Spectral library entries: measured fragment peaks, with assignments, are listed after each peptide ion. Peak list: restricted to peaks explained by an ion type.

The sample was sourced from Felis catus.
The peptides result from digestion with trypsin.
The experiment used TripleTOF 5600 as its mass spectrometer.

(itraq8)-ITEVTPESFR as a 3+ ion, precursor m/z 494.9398
mz:102.056 I:12 annotation:immonium E,
mz:158.094 I:16 annotation:y1-NH3+,
mz:175.120 I:47 annotation:y1+,
mz:305.164 I:7 annotation:y2-NH3+,
mz:305.213 I:20 annotation:whole tag,
mz:314.135 I:10 annotation:PES internal,
mz:390.299 I:10 annotation:a1+,
mz:409.220 I:24 annotation:y3+,
mz:418.294 I:55 annotation:b1+,
mz:501.330 I:26 annotation:b2-H2O+,
mz:519.340 I:12 annotation:b2+,
mz:520.253 I:7 annotation:y4-H2O+,
mz:538.260 I:31 annotation:y4+,
mz:618.297 I:7 annotation:y5-NH3+,
mz:620.386 I:8 annotation:a3+,
mz:630.365 I:9 annotation:b3-H2O+,
mz:635.316 I:100 annotation:y5+,
mz:648.386 I:59 annotation:b3+,
mz:736.366 I:16 annotation:y6+
Reliability: confident, 99%

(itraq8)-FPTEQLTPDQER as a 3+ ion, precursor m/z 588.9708
mz:101.072 I:5 annotation:immonium Q,
mz:102.056 I:5 annotation:immonium E,
mz:158.093 I:6 annotation:y1-NH3+,
mz:171.114 I:5 annotation:PT-CO internal,
mz:175.120 I:21 annotation:y1+,
mz:181.097 I:9 annotation:PT-H2O internal,
mz:199.108 I:6 annotation:PT internal,
mz:213.087 I:7 annotation:PD internal,
mz:215.139 I:3 annotation:LT internal,
mz:240.099 I:6 annotation:EQ-H2O internal,
mz:258.109 I:5 annotation:EQ internal,
mz:287.137 I:3 annotation:y2-NH3+,
mz:304.162 I:3 annotation:y2+,
mz:305.212 I:13 annotation:whole tag,
mz:414.210 I:3 annotation:y3-H2O+,
mz:415.194 I:5 annotation:y3-NH3+,
mz:424.286 I:20 annotation:a1+,
mz:432.220 I:33 annotation:y3+,
mz:452.280 I:100 annotation:b1+,
mz:456.209 I:8 annotation:PTEQ internal,
mz:530.223 I:3 annotation:y4-NH3+,
mz:547.246 I:15 annotation:y4+,
mz:627.273 I:7 annotation:y5-NH3+,
mz:632.367 I:9 annotation:b3-H2O+,
mz:644.302 I:72 annotation:y5+,
mz:650.375 I:8 annotation:b3+,
mz:745.346 I:27 annotation:y6+,
mz:761.413 I:6 annotation:b4-H2O+,
mz:779.419 I:10 annotation:b4+,
mz:858.429 I:15 annotation:y7+,
mz:907.476 I:15 annotation:b5+,
mz:969.452 I:4 annotation:y8-NH3+,
mz:986.506 I:3 annotation:y8+
Reliability: confident, 99%

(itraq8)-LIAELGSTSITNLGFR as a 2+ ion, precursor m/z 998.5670
mz:175.117 I:41 annotation:y1+,
mz:379.210 I:14 annotation:y3+,
mz:418.289 I:100 annotation:b1+,
mz:531.382 I:35 annotation:b2+,
mz:602.414 I:18 annotation:b3+,
mz:707.387 I:13 annotation:y6+,
mz:731.465 I:24 annotation:b4+,
mz:990.073 I:15 annotation:p-NH3++,
mz:1008.532 I:13 annotation:y9+,
mz:1152.578 I:18 annotation:y11+,
mz:1265.683 I:21 annotation:y12+,
mz:1465.777 I:17 annotation:y14+
Reliability: confident, 99%

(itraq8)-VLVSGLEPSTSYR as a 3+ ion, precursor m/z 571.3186
mz:102.056 I:8 annotation:immonium E,
mz:136.076 I:47 annotation:immonium Y,
mz:157.098 I:9 annotation:PS-CO internal,
mz:158.092 I:19 annotation:y1-NH3+,
mz:175.120 I:37 annotation:y1+,
mz:185.092 I:8 annotation:PS internal,
mz:321.157 I:13 annotation:y2-NH3+,
mz:338.185 I:8 annotation:y2+,
mz:404.278 I:100 annotation:b1+,
mz:425.207 I:12 annotation:y3+,
mz:517.360 I:94 annotation:b2+,
mz:526.271 I:8 annotation:y4+,
mz:613.300 I:25 annotation:y5+,
mz:616.440 I:7 annotation:b3+,
mz:693.318 I:10 annotation:y6-NH3+,
mz:710.351 I:7 annotation:y6+,
mz:742.481 I:8 annotation:b5-H2O+,
mz:760.492 I:25 annotation:b5+,
mz:1096.525 I:9 annotation:y10+
Reliability: confident, 99%